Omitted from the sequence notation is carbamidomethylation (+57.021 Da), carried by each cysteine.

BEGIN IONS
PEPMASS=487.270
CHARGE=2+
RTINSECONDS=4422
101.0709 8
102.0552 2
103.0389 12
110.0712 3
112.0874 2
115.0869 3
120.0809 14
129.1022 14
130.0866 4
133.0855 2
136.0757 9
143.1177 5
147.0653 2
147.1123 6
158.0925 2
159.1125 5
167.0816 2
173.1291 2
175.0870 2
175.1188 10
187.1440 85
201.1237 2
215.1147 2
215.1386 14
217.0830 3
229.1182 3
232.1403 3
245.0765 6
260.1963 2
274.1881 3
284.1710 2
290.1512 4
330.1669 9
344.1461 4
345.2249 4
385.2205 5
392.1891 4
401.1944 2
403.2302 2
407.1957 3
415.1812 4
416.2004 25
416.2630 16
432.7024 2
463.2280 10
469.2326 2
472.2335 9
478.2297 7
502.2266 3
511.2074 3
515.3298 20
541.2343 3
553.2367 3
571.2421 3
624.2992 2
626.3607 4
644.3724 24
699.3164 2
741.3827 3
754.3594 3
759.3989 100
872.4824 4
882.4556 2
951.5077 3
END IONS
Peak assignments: E immonium at 102.0552 | R-17 immonium at 112.0874 | y1-17 at 158.0925 | y1 at 175.1188 | a2 at 187.1440 | int. LD-28 at 201.1237 | y2-17 at 215.1147 | b2 at 215.1386 | int. DE-28 at 217.0830 | int. LD at 229.1182 | y2 at 232.1403 | int. DE at 245.0765 | b3 at 330.1669 | int. DEV at 344.1461 | y3 at 345.2249 | int. DEVA at 415.1812 | y4 at 416.2630 | y5 at 515.3298 | y6-18 at 626.3607 | y6 at 644.3724 | y7-18 at 741.3827 | y7 at 759.3989 | y8 at 872.4824
Plausible peptides:
#1 TLDEVALGR | 0.99
Modified residues: none
Formula: C41H72N12O15
Backbone bonds with an ion: 8 of 8
From protein: Small ribosomal subunit protein uS5m (MRPS5, P33759)
Location: 285-293
Neutral mass: 972.525 Da
Stretches of unproven order: none

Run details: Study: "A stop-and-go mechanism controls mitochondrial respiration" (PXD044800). The sample was prepared from Saccharomyces cerevisiae. The sample: material: mitochondria. The sample was digested using trypsin. The instrument used was Orbitrap Exploris 480.